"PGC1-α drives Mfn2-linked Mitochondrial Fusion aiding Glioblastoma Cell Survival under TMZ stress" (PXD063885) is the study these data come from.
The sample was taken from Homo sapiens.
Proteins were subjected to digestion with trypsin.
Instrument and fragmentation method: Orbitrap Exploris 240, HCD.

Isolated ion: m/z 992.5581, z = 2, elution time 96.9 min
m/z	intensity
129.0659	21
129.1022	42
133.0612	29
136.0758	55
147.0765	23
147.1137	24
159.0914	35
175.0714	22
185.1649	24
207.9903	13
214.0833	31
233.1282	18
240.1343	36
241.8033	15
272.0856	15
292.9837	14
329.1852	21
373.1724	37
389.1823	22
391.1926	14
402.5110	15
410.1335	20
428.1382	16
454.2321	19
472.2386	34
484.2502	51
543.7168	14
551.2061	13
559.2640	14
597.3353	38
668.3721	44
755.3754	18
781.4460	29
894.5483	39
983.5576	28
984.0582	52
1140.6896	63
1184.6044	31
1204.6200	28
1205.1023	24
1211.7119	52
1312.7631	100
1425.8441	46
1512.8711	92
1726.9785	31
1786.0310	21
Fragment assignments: 129.1022 -> y1-H2O, 147.1137 -> y1, 240.1343 -> b2-H2O, 329.1852 -> y3-H2O, 373.1724 -> b3, 454.2321 -> b4-H2O, 472.2386 -> b4, 484.2502 -> y4, 559.2640 -> b5, 597.3353 -> y5, 668.3721 -> y6, 781.4460 -> y7, 894.5483 -> y8, 983.5576 -> precursor-H2O++, 984.0582 -> precursor-NH3++, 1140.6896 -> y10, 1211.7119 -> y11, 1312.7631 -> y12, 1425.8441 -> y13, 1512.8711 -> y14, 1726.9785 -> y16
ID: EKDVSLTAFVLIALHEAK [confident, 99%]
Modifications: none
Elemental formula: C91H150N22O27
Precursor error: -1.2 ppm
Intensity explained: 62%
Cleavages seen: 13 of 17
Organism: Bos taurus
Measured neutral mass: 1983.102 Da